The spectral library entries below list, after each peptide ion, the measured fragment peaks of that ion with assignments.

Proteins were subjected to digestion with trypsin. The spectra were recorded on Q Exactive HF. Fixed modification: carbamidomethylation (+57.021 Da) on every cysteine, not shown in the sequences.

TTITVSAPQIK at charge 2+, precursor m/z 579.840
(84.045,6) [immonium Q-NH3] (84.081,12) [immonium K-NH3] (86.097,100) [immonium L/I] (87.056,1) (88.040,1) (101.071,5) [immonium Q]
(110.071,4) (112.076,5) (115.086,5) (120.081,2) (127.086,2) (129.102,11) [y1-H2O+]
(130.086,22) [y1-NH3+] (133.042,2) (136.076,2) (142.086,2) (147.112,7) [y1+] (157.096,7)
(159.076,1) [int. SA] (169.097,2) [int. AP] (173.128,5) [int. TV-CO] (175.107,15) [a2+] (181.096,2) (185.092,19) [b2-H2O+]
(185.164,9) (187.107,24) [int. VS] (187.144,8) [int. TI-CO] (197.128,5) [int. TI-H2O] (198.124,2) [int. PQ-CO] (201.122,2) [int. TV]
(203.102,23) [b2+] (207.810,12) (213.159,2) (215.102,1) (215.139,11) [int. TI] (226.118,19) [int. PQ]
(226.155,1) (260.196,6) [y2+] (272.172,1) (275.169,1) (298.175,13) [b3-H2O+] (316.187,4) [b3+]
(337.190,2) (339.202,7) [int. PQI] (381.213,2) (399.222,7) [b4-H2O+] (417.234,2) [b4+] (485.308,22) [y4+]
(556.342,4) [y5+] (557.342,5) (643.377,13) [y6+] (644.381,18) (742.441,6) [y7+] (743.449,10)
(843.482,6) [y8+] (844.498,22) (897.463,8) (957.571,6)
Conf.: confident

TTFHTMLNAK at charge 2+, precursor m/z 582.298
(84.081,77) [immonium K-NH3] (86.097,18) [immonium L/I] (87.056,15) [immonium N] (89.294,4) (98.097,6) (110.071,90) [immonium H]
(120.081,78) [immonium F] (129.102,56) [y1-H2O+] (130.086,58) [y1-NH3+] (143.118,100) (147.113,35) [y1+] (156.077,18)
(157.097,8) (175.107,24) [a2+] (185.092,20) [b2-H2O+] (185.129,5) (203.103,19) [b2+] (207.627,17)
(207.652,22) (212.140,7) (213.123,23) (218.150,20) [y2+] (227.103,8) (230.149,7)
(239.114,5) [int. HT] (257.139,6) [int. FH-CO] (258.144,7) (285.134,21) [int. FH] (332.195,8) [y3+] (356.142,7)
(445.276,5) [y4+] (576.317,13) [y5+] (677.364,30) [y6+] (814.417,17) [y7+] (906.349,8) (946.439,5) [b8+]
(961.480,6)
Conf.: confident